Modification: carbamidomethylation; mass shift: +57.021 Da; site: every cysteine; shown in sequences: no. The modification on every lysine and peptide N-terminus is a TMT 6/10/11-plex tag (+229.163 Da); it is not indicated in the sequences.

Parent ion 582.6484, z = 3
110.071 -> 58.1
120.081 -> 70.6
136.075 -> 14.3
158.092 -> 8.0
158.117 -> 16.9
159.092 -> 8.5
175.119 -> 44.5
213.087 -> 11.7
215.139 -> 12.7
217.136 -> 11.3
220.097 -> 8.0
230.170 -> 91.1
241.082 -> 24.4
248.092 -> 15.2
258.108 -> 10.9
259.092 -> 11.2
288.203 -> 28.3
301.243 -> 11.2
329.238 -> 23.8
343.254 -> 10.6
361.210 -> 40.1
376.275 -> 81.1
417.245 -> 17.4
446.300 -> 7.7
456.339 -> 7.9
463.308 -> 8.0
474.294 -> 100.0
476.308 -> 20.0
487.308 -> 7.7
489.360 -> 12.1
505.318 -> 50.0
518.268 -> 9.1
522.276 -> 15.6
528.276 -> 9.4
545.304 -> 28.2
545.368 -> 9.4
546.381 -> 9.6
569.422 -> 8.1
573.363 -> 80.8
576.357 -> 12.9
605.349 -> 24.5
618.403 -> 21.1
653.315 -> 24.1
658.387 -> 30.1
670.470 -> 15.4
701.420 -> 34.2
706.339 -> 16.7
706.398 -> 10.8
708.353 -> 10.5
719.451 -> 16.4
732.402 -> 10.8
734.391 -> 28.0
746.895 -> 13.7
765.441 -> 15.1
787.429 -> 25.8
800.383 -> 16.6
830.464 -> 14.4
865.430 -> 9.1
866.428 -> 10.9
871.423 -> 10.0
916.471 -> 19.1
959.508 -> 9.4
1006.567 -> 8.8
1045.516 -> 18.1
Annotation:
175.119 → y1 +R
288.203 → y2 +I
417.245 → y3 +E
545.304 → y4 +Q
658.387 → y5 +L
787.429 → y6 +E
916.471 → y7 +E
1045.516 → y8 +E
361.210 → b1 +M
474.294 → b2 +L
573.363 → b3 +V
701.420 → b4 +Q
830.464 → b5 +E
959.508 → b6 +E
158.092 → y1-NH3
528.276 → y4-NH3
446.300 → a2
545.368 → a3
230.170 → tag ion
Assignment: MLVQEEELQEIR 0.99
Modifications: only the fixed ones; Calculated monoisotopic mass: 1744.9232 Da; Explained intensity: 43%; Cleavages seen: 11 of 11; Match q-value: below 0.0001; Observed mass: 1744.923 Da; Residues the ladder does not order: none

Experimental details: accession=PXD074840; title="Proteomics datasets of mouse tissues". The material is from Mus musculus. Experimental condition: strain: C57BL/6N; sex: male and female mixed in TMT set. The protease here was trypsin. Fragmentation was carried out by HCD, with Orbitrap Exploris 240 as the instrument.